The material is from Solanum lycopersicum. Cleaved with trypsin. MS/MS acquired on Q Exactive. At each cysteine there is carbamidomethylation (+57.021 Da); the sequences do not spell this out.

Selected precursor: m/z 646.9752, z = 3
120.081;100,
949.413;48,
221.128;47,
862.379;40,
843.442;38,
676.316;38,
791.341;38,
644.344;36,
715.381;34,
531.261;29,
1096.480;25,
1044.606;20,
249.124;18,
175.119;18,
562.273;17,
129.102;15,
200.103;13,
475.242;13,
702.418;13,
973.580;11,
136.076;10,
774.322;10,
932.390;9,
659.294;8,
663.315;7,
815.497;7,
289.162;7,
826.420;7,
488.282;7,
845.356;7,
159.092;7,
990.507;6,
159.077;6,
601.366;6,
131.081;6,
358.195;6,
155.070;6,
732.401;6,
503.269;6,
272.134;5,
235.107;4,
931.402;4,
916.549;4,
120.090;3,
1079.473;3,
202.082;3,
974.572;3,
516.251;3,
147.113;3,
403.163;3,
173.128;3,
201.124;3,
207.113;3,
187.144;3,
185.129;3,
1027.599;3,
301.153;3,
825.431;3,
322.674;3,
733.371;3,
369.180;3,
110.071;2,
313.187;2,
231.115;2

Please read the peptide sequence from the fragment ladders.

For the precursor at m/z 646.9752 in charge state 3+, the neutral mass is 1937.904 Da.

y ions: C-terminus first, starting mass water plus a proton (19.018):
y1 175.119: +156.101 = R
y2 289.162: +114.043 = N
y3 475.242: +186.080 = W
y4 562.273: +87.031 = S
y5 676.316: +114.043 = N
y6 791.341: +115.025 = D
y7 862.379: +71.038 = A
y8 949.413: +87.034 = S
y9 1096.480: +147.067 = F
The whole peptide (MH+) lies 842.43 above the last y ion, matching residues not identified by this step

b-ion series, N-terminus onward, starting at 1.007 (a proton):
b? 301.153: +300.146 = residues not identified by this step
b? 531.261: +230.108 = a gap, perhaps E + T, or M + V
b? 644.344: +113.083 = L/I
b? 715.381: +71.037 = A
b? 843.442: +128.061 = Q
b? 990.507: +147.065 = F

What the steps support is <300.146><230.108>LAQFSADNSWNR; they leave the rest open. Read L as L or I.

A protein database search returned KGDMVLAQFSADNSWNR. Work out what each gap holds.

KGD weighs 300.143, for the gap of 300.146.
MV weighs 230.109, for the gap of 230.108.
Total: 1937.905 Da calculated, 1937.904 Da from the precursor.

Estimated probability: 0.99
Interpreted peaks: [(120.081, "imm. F"), (131.081, "internal-SA-CO"), (159.077, "internal-SA"), (159.092, "imm. W"), (175.119, "y1"), (185.129, "internal-LA"), (200.103, "internal-AQ"), (202.082, "internal-NS"), (207.113, "internal-FS-CO"), (231.115, "internal-MV"), (235.107, "internal-FS"), (272.134, "y2-NH3"), (289.162, "y2"), (301.153, "b3"), (313.187, "internal-LAQ"), (322.674, "b6++"), (358.195, "b7++"), (403.163, "internal-GDMV"), (475.242, "y3"), (531.261, "b5"), (562.273, "y4"), (644.344, "b6"), (659.294, "y5-NH3"), (676.316, "y5"), (715.381, "b7"), (774.322, "y6-NH3"), (791.341, "y6"), (825.431, "b8-H2O"), (826.420, "b8-NH3"), (843.442, "b8"), (845.356, "y7-NH3"), (862.379, "y7"), (931.402, "y8-H2O"), (932.390, "y8-NH3"), (949.413, "y8"), (990.507, "b9"), (1096.480, "y9")]